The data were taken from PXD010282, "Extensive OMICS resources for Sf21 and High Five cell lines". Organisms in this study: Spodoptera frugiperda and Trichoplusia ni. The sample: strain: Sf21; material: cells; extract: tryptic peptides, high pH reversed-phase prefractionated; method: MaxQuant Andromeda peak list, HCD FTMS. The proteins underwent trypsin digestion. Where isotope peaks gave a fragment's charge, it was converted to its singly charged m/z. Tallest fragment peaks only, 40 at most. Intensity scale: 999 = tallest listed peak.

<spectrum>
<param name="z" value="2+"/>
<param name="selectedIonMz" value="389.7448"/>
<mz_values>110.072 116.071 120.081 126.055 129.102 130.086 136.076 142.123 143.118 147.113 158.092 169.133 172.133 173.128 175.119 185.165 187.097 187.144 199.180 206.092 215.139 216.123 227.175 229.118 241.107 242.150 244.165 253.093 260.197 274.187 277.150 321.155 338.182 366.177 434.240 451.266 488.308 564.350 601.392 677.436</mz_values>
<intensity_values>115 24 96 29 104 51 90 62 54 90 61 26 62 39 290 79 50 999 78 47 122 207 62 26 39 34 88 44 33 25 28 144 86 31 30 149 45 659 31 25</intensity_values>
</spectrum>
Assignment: ITHVIVP
Confidence in the match: 0.85
Other candidates: anything else, 0.15
Elemental formula: C37H63N9O9 | Calculated mass: 777.4749 Da | Matched intensity: 50% | Bond coverage: 4 of 6 | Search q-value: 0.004 | Precursor neutral mass: 777.475 Da | Cleavage: one end was not made by the enzyme
Peak labels: 110.072 H immonium | 116.071 y1 | 187.144 a2 | 215.139 b2 | 338.182 internal-THV | 451.266 b4 | 564.350 b5